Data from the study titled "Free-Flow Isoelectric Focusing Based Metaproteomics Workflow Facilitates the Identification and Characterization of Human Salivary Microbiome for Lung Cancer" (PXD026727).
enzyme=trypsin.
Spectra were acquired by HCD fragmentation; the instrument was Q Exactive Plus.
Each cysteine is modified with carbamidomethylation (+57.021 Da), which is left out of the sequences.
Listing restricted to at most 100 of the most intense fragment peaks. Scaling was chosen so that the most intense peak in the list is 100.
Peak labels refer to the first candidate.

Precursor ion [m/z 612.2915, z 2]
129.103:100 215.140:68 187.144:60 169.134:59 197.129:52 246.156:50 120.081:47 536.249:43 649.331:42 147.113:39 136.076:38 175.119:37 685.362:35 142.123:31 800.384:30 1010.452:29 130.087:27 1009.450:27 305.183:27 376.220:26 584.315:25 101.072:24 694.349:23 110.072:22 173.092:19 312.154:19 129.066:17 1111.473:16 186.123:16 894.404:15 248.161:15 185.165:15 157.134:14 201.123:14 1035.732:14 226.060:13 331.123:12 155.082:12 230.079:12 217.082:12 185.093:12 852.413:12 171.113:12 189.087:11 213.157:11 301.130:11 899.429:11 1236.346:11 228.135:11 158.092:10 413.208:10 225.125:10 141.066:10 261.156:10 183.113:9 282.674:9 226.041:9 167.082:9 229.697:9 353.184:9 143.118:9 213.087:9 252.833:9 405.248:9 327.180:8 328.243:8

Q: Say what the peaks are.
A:
147.113  y1 +K
248.161  y2 +T
305.183  y3 +G
376.220  y4 +A
536.249  y5 +C
649.331  y6 +L
1009.450  y9 +DNM
215.140  b2 +IT
129.103  y1-H2O
130.087  y1-NH3
197.129  b2-H2O
312.154  b3-H2O
187.144  a2
331.123  internal-TDN
1010.452  y9 isotope

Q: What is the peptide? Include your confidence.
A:
1) ITDNMLCAGTK	firm

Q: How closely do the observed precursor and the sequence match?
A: The calculated m/z is 612.2916, so the error is -0.1 ppm.